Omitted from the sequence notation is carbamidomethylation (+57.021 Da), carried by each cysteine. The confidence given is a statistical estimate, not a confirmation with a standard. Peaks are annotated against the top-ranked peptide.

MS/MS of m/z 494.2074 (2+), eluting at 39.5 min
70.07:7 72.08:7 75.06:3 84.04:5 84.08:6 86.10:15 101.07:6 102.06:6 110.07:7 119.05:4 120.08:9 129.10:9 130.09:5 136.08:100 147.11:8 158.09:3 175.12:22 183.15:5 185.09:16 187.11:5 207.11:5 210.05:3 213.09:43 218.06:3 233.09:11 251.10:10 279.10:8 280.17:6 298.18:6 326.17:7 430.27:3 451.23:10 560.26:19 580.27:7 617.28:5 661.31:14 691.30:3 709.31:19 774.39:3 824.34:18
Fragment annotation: 136.08 (imm. Y), 175.12 (y1), 709.31 (y5), 824.34 (y6), 251.10 (a2), 451.23 (y3), 120.08 (imm. F), 279.10 (b2), 580.27 (y4), 102.06 (imm. E), 84.04 (imm. E-H2O), 158.09 (y1-NH3)
Proposed peptides:
1. YDEEFER (prob. 99%)
PTMs: none; Bond coverage: 5 of 6; Protein match: ERGIC-53-like protein (ile-1, G5EDE8); Position in protein: 271-277

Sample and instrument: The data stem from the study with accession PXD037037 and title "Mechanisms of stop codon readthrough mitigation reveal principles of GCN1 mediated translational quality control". The study's record names Caenorhabditis elegans and Homo sapiens. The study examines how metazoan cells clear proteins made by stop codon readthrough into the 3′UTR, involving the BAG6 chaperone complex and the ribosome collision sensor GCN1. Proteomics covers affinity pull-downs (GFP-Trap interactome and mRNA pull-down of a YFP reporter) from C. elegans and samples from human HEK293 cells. Peptides were generated by digestion with trypsin. Fragmentation was carried out by HCD, with Q Exactive HF as the instrument.